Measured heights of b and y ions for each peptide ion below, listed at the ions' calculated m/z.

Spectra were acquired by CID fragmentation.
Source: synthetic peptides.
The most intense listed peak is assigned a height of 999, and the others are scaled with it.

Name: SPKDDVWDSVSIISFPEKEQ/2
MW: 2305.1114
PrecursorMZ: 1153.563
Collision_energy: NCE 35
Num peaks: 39
404.214 70 y3+
428.214 30 b4+
533.257 10 y4+
543.241 90 b5+
589.309 20 y10++
630.309 809 y5+
642.309 140 b6+
765.378 10 b14++
777.378 230 y6+
828.389 190 b7+
832.912 20 y14++
864.410 529 y7+
882.446 20 y15++
887.438 20 b16++
943.416 549 b8+
951.960 10 b17++
977.494 529 y8+
997.473 50 y17++
1016.007 30 b18++
1030.448 90 b9+
1061.521 999 y18++
1080.528 500 b19++
1090.578 130 y9+
1110.047 40 y19++
1129.516 280 b10+
1177.610 350 y10+
1216.548 80 b11+
1276.678 90 y11+
1329.632 350 b12+
1363.710 629 y12+
1442.716 549 b13+
1478.737 220 y13+
1529.748 160 b14+
1664.817 230 y14+
1676.817 529 b15+
1763.885 100 y15+
1878.912 90 y16+
1902.912 40 b17+
1993.939 80 y17+

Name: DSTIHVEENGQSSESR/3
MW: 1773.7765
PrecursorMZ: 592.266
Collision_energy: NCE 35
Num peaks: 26
262.151 166 y2+
283.132 48 y5++
347.162 95 y6++
375.672 48 y7++
391.194 190 y3+
432.694 48 y8++
456.209 48 b8++
478.226 476 y4+
497.215 71 y9++
513.230 143 b9++
541.741 238 b10++
554.257 71 b5+
561.737 71 y10++
565.258 999 y5+
605.770 428 b11++
649.286 214 b12++
653.325 71 b6+
693.316 190 y6+
736.342 48 y13++
750.338 119 y7+
757.324 71 b14++
782.368 166 b7+
786.866 119 y14++
911.411 143 b8+
1025.453 71 b9+
1082.475 48 b10+

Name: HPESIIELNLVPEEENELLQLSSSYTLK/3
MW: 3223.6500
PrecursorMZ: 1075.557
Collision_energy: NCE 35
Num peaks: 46
361.245 50 y3+
460.248 10 b8++
517.269 50 b9++
524.308 110 y4+
564.278 30 b5+
573.811 170 b10++
611.340 90 y5+
623.346 90 b11++
677.362 20 b6+
698.372 270 y6+
785.404 360 y7+
806.404 80 b7+
865.436 20 b15++
877.446 10 y15++
898.488 180 y8+
919.488 60 b8+
941.968 10 y16++
986.979 80 b17++
990.494 999 y17++
1026.547 270 y9+
1033.531 130 b9+
1040.028 140 y18++
1043.521 200 b18++
1096.570 10 y19++
1100.063 120 b19++
1139.631 120 y10+
1146.615 140 b10+
1153.592 20 y20++
1164.092 210 b20++
1210.134 20 y21++
1220.634 589 b21++
1245.684 769 b11+
1252.715 80 y11+
1264.150 490 b22++
1274.655 20 y22++
1307.666 90 b23++
1342.737 80 b12+
1351.182 230 b24++
1381.757 10 y12+
1432.714 260 b25++
1471.779 10 b13+
1483.237 100 b26++
1495.800 40 y13+
1539.780 420 b27++
1624.843 10 y14+
1979.981 140 y17+

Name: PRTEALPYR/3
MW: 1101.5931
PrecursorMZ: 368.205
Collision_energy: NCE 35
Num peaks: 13
218.121 390 y3++
242.629 20 b4++
274.663 50 y4++
278.148 90 b5++
334.690 569 b6++
338.182 60 y2+
355.209 10 b3+
435.235 999 y3+
484.251 60 b4+
503.277 50 y8++
548.319 20 y4+
555.289 360 b5+
668.373 140 b6+

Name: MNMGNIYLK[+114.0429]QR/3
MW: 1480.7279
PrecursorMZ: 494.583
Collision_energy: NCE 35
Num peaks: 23
175.119 70 y1+
246.091 260 b2+
273.161 80 y3++
303.178 320 y2+
329.703 240 y4++
377.131 70 b3+
411.235 330 y5++
434.153 30 b4+
467.777 160 y6++
524.799 40 y7++
545.315 649 y3+
548.196 100 b5+
553.309 320 y8++
590.286 50 b9++
618.830 999 y9++
654.315 30 b10++
658.399 659 y4+
661.280 300 b6+
675.851 969 y10++
821.463 200 y5+
824.343 110 b7+
934.547 30 y6+
1048.590 10 y7+

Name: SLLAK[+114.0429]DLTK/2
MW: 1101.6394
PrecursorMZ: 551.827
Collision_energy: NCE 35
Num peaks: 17
201.123 160 b2+
248.160 60 y2+
314.207 160 b3+
359.708 10 y5++
361.245 40 y3+
385.245 50 b4+
395.227 30 y6++
451.769 999 y7++
476.271 140 y4+
508.311 40 y8++
627.382 80 b5+
718.409 260 y5+
742.409 40 b6+
789.446 430 y6+
855.493 100 b7+
902.531 350 y7+
956.541 90 b8+

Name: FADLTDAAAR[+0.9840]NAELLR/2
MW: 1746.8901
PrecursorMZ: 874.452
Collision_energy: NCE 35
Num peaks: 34
288.203 190 y2+
334.140 120 b3+
401.287 360 y3+
447.224 70 b4+
472.270 20 y8++
530.330 400 y4+
543.307 20 y10++
548.271 100 b5+
600.820 30 y11++
601.367 260 y5+
651.344 20 y12++
663.298 200 b6+
674.312 40 b13++
707.886 40 y13++
715.410 999 y6+
734.336 290 b7+
765.400 60 y14++
787.396 280 b15++
800.918 20 y15++
805.373 539 b8+
876.410 40 b9+
943.532 899 y8+
1014.569 609 y9+
1033.495 160 b10+
1085.606 340 y10+
1147.538 60 b11+
1200.633 370 y11+
1218.575 150 b12+
1301.681 250 y12+
1347.618 230 b13+
1414.765 20 y13+
1460.702 260 b14+
1529.792 10 y14+
1573.786 340 b15+

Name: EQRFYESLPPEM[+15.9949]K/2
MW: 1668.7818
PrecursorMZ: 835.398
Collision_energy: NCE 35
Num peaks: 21
294.148 50 y2+
414.210 20 b3+
470.712 30 b7++
520.244 40 y4+
561.278 20 b4+
575.780 20 b9++
617.296 859 y5+
688.828 30 b11++
706.848 30 y11++
724.341 30 b5+
730.380 70 y6+
762.345 130 b12++
770.877 529 y12++
817.412 260 y7+
853.384 100 b6+
940.416 60 b7+
946.455 10 y8+
1053.500 999 b8+
1150.553 50 b9+
1256.587 20 y10+
1376.648 160 b11+

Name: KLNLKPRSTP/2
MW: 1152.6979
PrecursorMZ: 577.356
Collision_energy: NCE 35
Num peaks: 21
242.186 50 b2+
304.150 10 y3+
343.203 20 y6++
356.229 40 b3+
399.745 40 y7++
425.785 80 b7++
456.767 350 y8++
460.251 80 y4+
469.313 160 b4+
513.309 589 y9++
519.825 310 b9++
557.304 999 y5+
597.408 240 b5+
685.399 500 y6+
694.461 30 b6+
798.483 280 y7+
850.562 20 b7+
912.526 360 y8+
937.594 10 b8+
1025.610 140 y9+
1038.642 40 b9+

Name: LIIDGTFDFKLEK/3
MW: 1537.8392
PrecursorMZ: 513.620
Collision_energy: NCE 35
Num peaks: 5
227.175 90 b2+
542.787 30 y9++
600.301 50 y10++
656.843 999 y11++
713.385 50 y12++

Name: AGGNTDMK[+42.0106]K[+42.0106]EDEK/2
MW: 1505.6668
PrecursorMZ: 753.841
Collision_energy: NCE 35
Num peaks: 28
276.155 150 y2+
300.130 60 b4+
391.182 240 y3+
401.178 70 b5+
409.179 10 b8++
430.722 20 y6++
494.232 30 b9++
496.242 30 y7++
516.205 130 b6+
520.225 549 y4+
553.755 30 y8++
604.279 110 y9++
647.245 130 b7+
661.301 100 y10++
680.788 170 b12++
689.811 440 y11++
690.330 999 y5+
718.322 130 y12++
817.351 140 b8+
860.436 589 y6+
987.456 230 b9+
991.477 500 y7+
1106.503 609 y8+
1116.499 230 b10+
1207.551 240 y9+
1231.526 310 b11+
1360.568 220 b12+
1378.615 30 y11+

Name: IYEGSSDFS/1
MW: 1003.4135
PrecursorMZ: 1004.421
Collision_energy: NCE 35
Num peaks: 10
406.197 30 b3+
463.219 40 b4+
542.209 30 y5+
550.251 80 b5+
599.231 120 y6+
637.283 40 b6+
728.273 370 y7+
752.310 480 b7+
891.337 50 y8+
899.378 999 b8+

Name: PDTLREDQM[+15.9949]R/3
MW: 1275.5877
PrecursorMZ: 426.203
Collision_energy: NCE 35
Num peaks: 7
213.087 154 b2+
414.198 192 b7++
450.213 192 y3+
482.237 115 y7++
532.761 922 y8++
551.745 38 b9++
590.275 999 y9++